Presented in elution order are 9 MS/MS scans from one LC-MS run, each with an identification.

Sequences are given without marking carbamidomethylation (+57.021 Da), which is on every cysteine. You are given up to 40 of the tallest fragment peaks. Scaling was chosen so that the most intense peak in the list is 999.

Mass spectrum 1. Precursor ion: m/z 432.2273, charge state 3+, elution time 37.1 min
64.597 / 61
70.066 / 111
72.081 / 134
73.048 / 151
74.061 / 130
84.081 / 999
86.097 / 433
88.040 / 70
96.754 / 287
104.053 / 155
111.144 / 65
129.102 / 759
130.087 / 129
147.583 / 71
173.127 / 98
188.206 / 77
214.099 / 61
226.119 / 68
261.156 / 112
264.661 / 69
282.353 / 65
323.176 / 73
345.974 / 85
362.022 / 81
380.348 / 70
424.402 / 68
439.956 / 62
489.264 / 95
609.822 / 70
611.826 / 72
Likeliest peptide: KKESMTTDINK, 0.90
Modifications: none
Error: +0.2 ppm
From protein: Calcium load-activated calcium channel (TRIADDRAFT_20690, B3RNF0)
Position in protein: 50-60
Neutral mass: 1293.660 Da
Stretches of unproven order: E3-T7, D8-I9
Marked peaks: 74.061 is y1++; 84.081 is Imm-K-NH3; 86.097 is Imm-L/I; 88.040 is Imm-D; 104.053 is Imm-M; 129.102 is b2++; 130.087 is y1-NH3; 261.156 is y2; 489.264 is y4

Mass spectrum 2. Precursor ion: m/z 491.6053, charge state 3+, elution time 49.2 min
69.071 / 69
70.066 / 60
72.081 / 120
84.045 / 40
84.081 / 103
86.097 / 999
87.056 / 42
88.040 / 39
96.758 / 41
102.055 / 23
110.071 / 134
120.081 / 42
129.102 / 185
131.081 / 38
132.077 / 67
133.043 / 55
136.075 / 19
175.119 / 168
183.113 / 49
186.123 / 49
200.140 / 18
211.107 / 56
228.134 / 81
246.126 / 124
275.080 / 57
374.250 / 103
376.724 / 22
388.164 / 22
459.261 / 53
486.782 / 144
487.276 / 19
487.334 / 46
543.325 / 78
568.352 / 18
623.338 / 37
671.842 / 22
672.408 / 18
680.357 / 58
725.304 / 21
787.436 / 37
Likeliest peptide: INCIGKDNAIAKR, 0.99
Modifications: only the fixed ones
Error: +0.8 ppm
From protein: Lethal giant larvae homologue 2 domain-containing protein (TRIADDRAFT_31093, B3S8G3)
Position in protein: 831-843
Neutral mass: 1471.794 Da
Stretches of unproven order: G5-K6, N8-A9, A11-K12
Marked peaks: 84.081 is Imm-K-NH3; 86.097 is Imm-L/I; 87.056 is Imm-N; 88.040 is Imm-D; 133.043 is Imm-C(cam); 175.119 is y1; 186.123 is int(GK); 200.140 is a2; 211.107 is b2-NH3; 228.134 is b2; 275.080 is int(NC); 374.250 is y3; 388.164 is b3; 486.782 is y9++; 487.334 is y4; 543.325 is y10++; 623.338 is y11++; 671.842 is y12-NH3++; 672.408 is y6; 680.357 is y12++; 787.436 is y7

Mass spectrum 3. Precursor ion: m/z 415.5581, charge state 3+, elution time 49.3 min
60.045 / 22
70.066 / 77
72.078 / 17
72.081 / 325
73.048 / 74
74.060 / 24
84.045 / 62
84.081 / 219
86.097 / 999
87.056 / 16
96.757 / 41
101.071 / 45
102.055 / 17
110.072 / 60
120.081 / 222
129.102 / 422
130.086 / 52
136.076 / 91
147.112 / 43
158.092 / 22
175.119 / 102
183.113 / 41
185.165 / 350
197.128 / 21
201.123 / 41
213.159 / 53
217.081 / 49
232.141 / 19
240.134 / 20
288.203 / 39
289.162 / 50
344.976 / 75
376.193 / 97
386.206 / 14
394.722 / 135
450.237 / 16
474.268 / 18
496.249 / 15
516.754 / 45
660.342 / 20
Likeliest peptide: LVDEKGNLSGGR, 0.99
Modifications: none
Error: +0.3 ppm
From protein: Citrate transport protein (TRIADDRAFT_54013, B3RQV6)
Position in protein: 136-147
Neutral mass: 1243.652 Da
Stretches of unproven order: L1-V2, D3-E4, G6-L8
Marked peaks: 60.045 is Imm-S; 72.081 is Imm-V; 84.045 is Imm-E-H2O; 84.081 is Imm-K-NH3; 86.097 is Imm-L/I; 87.056 is Imm-N; 102.055 is Imm-E; 158.092 is y1-NH3; 175.119 is y1; 183.113 is int(LS-H2O); 185.165 is a2; 201.123 is int(LS); 213.159 is b2; 232.141 is y2; 289.162 is y3; 376.193 is y4; 386.206 is y8-NH3++; 394.722 is y8++; 450.237 is y9-H2O++; 516.754 is y10++; 660.342 is y7

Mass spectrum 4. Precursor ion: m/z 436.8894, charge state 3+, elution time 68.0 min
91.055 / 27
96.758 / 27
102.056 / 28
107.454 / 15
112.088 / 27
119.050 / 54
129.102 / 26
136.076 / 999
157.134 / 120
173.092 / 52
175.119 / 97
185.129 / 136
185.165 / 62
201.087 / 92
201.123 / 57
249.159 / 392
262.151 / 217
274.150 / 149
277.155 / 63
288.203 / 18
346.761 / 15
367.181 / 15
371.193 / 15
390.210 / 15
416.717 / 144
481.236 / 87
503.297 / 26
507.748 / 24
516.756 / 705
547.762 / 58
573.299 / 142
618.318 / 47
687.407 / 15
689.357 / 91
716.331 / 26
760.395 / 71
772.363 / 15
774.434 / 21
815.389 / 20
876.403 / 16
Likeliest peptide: YLAEVADRESR, 0.99
Modifications: none
Error: -0.5 ppm
From protein: 14-3-3 domain-containing protein (TRIADDRAFT_63361, B3S468)
Position in protein: 132-142
Neutral mass: 1307.646 Da
Stretches of unproven order: A6-D7, R8-E9
Marked peaks: 102.056 is Imm-E; 112.088 is Imm-R-NH3; 136.076 is Imm-Y; 157.134 is int(LA-CO); 173.092 is int(AE-CO); 175.119 is y1; 185.129 is int(LA); 201.087 is int(AE); 249.159 is a2; 262.151 is y2; 274.150 is y4++; 277.155 is b2; 367.181 is y6++; 371.193 is int(AEVA); 416.717 is y7++; 481.236 is y8++; 507.748 is y9-H2O++; 516.756 is y9++; 573.299 is y10++; 716.331 is y6-NH3

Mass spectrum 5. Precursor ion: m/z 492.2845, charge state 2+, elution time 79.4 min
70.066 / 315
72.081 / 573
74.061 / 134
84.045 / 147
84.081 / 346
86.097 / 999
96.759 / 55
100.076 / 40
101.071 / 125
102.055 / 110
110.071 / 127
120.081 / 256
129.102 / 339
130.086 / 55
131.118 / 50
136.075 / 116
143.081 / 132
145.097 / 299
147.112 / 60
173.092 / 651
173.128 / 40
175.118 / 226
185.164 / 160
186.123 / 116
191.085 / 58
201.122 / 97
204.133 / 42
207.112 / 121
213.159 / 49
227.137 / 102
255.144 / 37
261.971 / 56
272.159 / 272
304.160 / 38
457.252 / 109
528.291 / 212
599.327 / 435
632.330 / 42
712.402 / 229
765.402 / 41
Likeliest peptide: TAVLAAANPR, 0.99
Modifications: none
Error: -1.6 ppm
From protein: DNA replication licensing factor MCM4 (TRIADDRAFT_35366, B3RJ34)
Position in protein: 418-427
Neutral mass: 982.554 Da
Stretches of unproven order: T1-A2, A7-N8
Marked peaks: 70.066 is Imm-P; 72.081 is Imm-V; 74.061 is a1; 86.097 is Imm-L/I; 143.081 is int(AA); 145.097 is a2; 173.092 is b2; 175.118 is y1; 185.164 is int(VL-CO); 213.159 is int(VL); 255.144 is y2-NH3; 272.159 is b3; 457.252 is y4; 528.291 is y5; 599.327 is y6; 712.402 is b8

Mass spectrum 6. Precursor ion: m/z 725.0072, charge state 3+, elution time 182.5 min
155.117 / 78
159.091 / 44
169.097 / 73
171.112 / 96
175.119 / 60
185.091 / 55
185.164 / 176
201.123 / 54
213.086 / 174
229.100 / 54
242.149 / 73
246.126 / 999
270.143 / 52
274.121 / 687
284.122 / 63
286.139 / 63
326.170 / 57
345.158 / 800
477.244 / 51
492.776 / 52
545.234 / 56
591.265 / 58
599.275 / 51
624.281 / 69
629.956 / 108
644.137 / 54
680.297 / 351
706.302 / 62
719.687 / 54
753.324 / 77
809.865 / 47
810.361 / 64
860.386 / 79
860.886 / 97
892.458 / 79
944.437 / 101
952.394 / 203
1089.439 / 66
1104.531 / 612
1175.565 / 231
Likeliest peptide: GIDPATLSSELHGTSDDASGSR, 0.90
Modifications: none
Error: +3.1 ppm
From protein: Protein phosphatase inhibitor 2 (TRIADDRAFT_63479, B3RKH7)
Position in protein: 82-103
Neutral mass: 2172.000 Da
Stretches of unproven order: G1-I2, P4-A5, S8-L11, G13-D17, A18-S21
Marked peaks: 171.112 is b2; 175.119 is y1; 286.139 is b3; 477.244 is y5; 545.234 is y11++; 629.956 is y19+++; 753.324 is y15++; 809.865 is y16++; 810.361 is y16++ isotope; 860.386 is y17++; 860.886 is y17++ isotope; 944.437 is y19++; 952.394 is y10; 1089.439 is y11
Likely interfering peptide: CLAPDLVGMGNSSK/2 at m/z 724.85, with 274.121 is b2; 345.158 is b3; 680.297 is y7; 892.458 is y9; 1104.531 is y11; 1175.565 is y12

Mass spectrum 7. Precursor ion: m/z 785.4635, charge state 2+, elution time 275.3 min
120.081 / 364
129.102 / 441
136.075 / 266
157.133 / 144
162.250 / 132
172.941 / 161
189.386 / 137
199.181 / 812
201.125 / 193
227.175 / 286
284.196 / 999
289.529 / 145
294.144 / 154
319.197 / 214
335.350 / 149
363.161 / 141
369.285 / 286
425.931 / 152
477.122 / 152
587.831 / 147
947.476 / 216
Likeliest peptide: ILGILIDNATVGATAK, 0.90
Modifications: none
Error: -0.8 ppm
From protein: Peptidase M24 domain-containing protein (TRIADDRAFT_64279, B3S8A7)
Position in protein: 35-50
Neutral mass: 1568.912 Da
Stretches of unproven order: D7-A13, T14-K16
Marked peaks: 129.102 is y1-H2O; 199.181 is a2; 201.125 is y2-NH3; 227.175 is b2; 284.196 is b3; 319.197 is y3; 947.476 is y10

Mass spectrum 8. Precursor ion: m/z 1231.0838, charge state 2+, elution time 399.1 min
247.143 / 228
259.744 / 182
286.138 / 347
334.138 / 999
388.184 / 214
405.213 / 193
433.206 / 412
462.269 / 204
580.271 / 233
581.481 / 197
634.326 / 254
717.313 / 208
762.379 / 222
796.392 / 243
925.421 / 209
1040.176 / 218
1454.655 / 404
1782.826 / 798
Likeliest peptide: FGEVFVSLQSNEAQEFLEEMK, 0.90
Modifications: none
Error: +0.5 ppm
From protein: Uncharacterized protein (TRIADDRAFT_17678, B3RIP2)
Position in protein: 3-23
Neutral mass: 2460.153 Da
Stretches of unproven order: F1-E3, S7-Q9, S10-Q14, F16-K21
Marked peaks: 247.143 is int(VF); 286.138 is int(GEV); 334.138 is b3; 405.213 is a4; 433.206 is b4; 580.271 is b5; 796.392 is y6; 925.421 is y7; 1454.655 is y12; 1782.826 is y15

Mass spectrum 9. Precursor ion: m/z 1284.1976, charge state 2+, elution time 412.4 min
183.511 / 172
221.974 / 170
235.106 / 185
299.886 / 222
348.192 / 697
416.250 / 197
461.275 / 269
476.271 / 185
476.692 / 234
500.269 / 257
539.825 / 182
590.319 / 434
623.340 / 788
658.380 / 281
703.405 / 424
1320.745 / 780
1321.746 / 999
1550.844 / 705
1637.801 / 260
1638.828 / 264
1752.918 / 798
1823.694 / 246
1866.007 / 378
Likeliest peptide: AYLLELLNSTEPTSLSLVFVETK, 0.90
Modifications: none
Error: +1.0 ppm
From protein: RNA helicase (TRIADDRAFT_33552, B3SCV4)
Position in protein: 351-373
Neutral mass: 2566.381 Da
Stretches of unproven order: A1-Y2, L7-S9, T10-E11, P12-V18, V20-K23
Marked peaks: 235.106 is b2; 348.192 is b3; 461.275 is b4; 476.271 is y4; 590.319 is b5; 623.340 is y5; 703.405 is b6; 1320.745 is y12; 1321.746 is y12 isotope; 1550.844 is y14

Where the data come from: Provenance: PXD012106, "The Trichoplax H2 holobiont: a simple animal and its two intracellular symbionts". Material from Trichoplax sp. H2 was analysed. Metaproteomics of whole Trichoplax H2 animals hosting two intracellular bacterial symbionts. Pooled samples of 10 or 30 individuals were analysed to characterise symbiont physiology. No experimental contrast between conditions is designed. The sample: material: whole animals. The digestion used trypsin. For these measurements the instrument was Q Exactive and fragmentation was done by HCD.